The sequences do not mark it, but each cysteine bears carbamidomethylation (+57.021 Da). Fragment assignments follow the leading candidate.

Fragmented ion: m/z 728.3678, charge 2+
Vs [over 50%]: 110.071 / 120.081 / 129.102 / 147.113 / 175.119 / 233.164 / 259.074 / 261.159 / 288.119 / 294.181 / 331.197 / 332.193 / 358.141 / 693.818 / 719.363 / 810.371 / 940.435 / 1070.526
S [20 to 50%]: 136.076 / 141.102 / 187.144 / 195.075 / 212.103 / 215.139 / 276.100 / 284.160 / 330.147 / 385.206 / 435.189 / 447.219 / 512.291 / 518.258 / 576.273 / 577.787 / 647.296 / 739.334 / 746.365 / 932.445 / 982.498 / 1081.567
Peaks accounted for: y3 +NKA 332.193, y9 982.498, y10 +V 1081.567, b2 +QM[+15.9949] 276.100, b2-CH4SO 212.103, b2-NH3 259.074, b3-NH3 358.141, precursor-H2O 2+ 719.363, imm H 110.071
Peptide candidates:
  QM[+15.9949]VVDIEGHVNKA - very likely
Calculated mass: 1454.7188 Da | Precursor mass error: +1.6 ppm | Backbone bonds with an ion: 4 of 12 | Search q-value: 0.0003 | Stretches of unproven order: Q1-M2, D5-V10, N11-A13

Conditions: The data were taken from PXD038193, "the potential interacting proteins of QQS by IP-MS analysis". The sample was obtained from Arabidopsis thaliana. Sample details: material: anthers; time: flower stage 12-15; genotype: wild type; extract: anti-FLAG immunoprecipitation. The peptides come from proteins digested with trypsin. Data were collected with HCD fragmentation on LTQ.